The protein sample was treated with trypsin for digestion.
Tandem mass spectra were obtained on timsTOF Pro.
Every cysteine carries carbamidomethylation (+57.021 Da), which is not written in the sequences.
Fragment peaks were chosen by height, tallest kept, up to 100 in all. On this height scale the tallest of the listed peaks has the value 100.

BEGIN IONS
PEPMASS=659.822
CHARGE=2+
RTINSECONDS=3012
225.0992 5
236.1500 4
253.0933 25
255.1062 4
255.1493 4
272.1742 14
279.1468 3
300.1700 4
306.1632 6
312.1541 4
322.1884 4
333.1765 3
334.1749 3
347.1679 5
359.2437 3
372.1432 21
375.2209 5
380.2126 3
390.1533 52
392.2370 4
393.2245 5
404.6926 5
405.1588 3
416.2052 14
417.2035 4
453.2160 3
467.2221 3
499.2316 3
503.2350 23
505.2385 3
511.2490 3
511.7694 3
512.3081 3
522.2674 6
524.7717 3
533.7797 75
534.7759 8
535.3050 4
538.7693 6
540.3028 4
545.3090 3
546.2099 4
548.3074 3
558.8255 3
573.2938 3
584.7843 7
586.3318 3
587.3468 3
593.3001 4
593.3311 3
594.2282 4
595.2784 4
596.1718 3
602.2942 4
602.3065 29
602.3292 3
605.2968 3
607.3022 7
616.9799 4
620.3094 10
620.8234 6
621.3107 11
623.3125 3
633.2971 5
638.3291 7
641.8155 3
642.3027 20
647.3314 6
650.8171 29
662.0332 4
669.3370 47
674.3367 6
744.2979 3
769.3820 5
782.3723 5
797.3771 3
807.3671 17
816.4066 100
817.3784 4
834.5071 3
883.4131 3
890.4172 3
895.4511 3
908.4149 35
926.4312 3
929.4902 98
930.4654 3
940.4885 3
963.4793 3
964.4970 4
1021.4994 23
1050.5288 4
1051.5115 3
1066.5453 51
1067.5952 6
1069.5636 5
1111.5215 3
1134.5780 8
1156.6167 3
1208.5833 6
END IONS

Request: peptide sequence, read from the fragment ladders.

Precursor (2+) at m/z 659.822: neutral mass 1317.629 Da.

The y-ion series, read from the C-terminus, with a start of 19.018 (water plus a proton):
y2 322.1884: +303.1706 = a gap, perhaps F + R
y3 393.2245: +71.0361 = A
y4 522.2674: +129.0429 = E
y5 669.3370: +147.0696 = F
y6 816.4066: +147.0696 = F
y7 929.4902: +113.0836 = L/I
y8 1066.5453: +137.0551 = H
From the last y ion to the whole peptide (MH+): 252.09 = a gap, perhaps D + H

Take a proton (1.007) as the start and read the b series from the N-terminus:
b2 253.0933: +252.0860 = a gap, perhaps D + H
b3 390.1533: +137.0600 = H
b4 503.2350: +113.0817 = L/I
b6 797.3771: +294.1421 = maybe F + F

Sequence with mass gaps: {252.0860}HLFFEA{303.1706}. Mass does not tell L from I, so L stands for either.

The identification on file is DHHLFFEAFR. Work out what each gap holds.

252.0860 = DH (calculated 252.086)
303.1706 = FR (calculated 303.170)
Peptide mass: 1317.625 Da (calculated).

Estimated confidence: high, 99%
Matched peaks:
a2: 225.0992
b2: 253.0933
y2: 322.1884
b3-18: 372.1432
b3: 390.1533
y3: 393.2245
b8(2+): 499.2316
b4: 503.2350
y4-17: 505.2385
y4: 522.2674
y8-18(2+): 524.7717
y8(2+): 533.7797
y9-18(2+): 593.3001
y9(2+): 602.3065
precursor-18(2+): 650.8171
y5: 669.3370
a6: 769.3820
b6: 797.3771
y6: 816.4066
b7-18: 908.4149
y7: 929.4902
y8: 1066.5453